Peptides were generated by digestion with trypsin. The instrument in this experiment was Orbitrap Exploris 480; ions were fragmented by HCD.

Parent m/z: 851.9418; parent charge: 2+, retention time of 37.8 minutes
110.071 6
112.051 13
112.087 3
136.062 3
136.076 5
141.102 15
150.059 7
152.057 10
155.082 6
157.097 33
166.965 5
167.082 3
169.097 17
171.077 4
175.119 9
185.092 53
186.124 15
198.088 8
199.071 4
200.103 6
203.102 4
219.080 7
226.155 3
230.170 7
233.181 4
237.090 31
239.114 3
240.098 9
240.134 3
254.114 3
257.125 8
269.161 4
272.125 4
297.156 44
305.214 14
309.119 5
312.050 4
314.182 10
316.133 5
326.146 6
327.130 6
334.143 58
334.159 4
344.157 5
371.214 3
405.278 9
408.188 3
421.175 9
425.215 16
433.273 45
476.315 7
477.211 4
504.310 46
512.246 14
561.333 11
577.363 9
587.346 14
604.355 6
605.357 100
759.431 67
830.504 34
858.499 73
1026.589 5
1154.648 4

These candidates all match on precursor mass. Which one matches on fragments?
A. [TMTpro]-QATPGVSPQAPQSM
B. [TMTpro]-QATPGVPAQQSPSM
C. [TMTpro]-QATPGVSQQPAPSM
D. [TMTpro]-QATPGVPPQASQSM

B

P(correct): 0.99
Explained peaks: 150.059: y1; 237.090: y2; 334.143: y3; 421.175: y4; 433.273: b1; 504.310: b2; 605.357: b3; 759.431: b5; 858.499: b6; 1026.589: b8; 1154.648: b9; 219.080: y2-H2O; 316.133: y3-H2O; 587.346: b3-H2O; 405.278: a1; 476.315: a2; 577.363: a3; 830.504: a6; 141.102: internal-PA-CO; 155.082: internal-PG; 157.097: internal-GV; 167.082: internal-SP-H2O; 169.097: internal-PA; 185.092: internal-SP; 200.103: internal-AQ; 254.114: internal-SPS-H2O; 257.125: internal-QQ; 272.125: internal-SPS; 297.156: internal-PAQ; 326.146: internal-QQS-H2O; 344.157: internal-QQS; 425.215: internal-PAQQ; 512.246: internal-PAQQS; 305.214: tag ion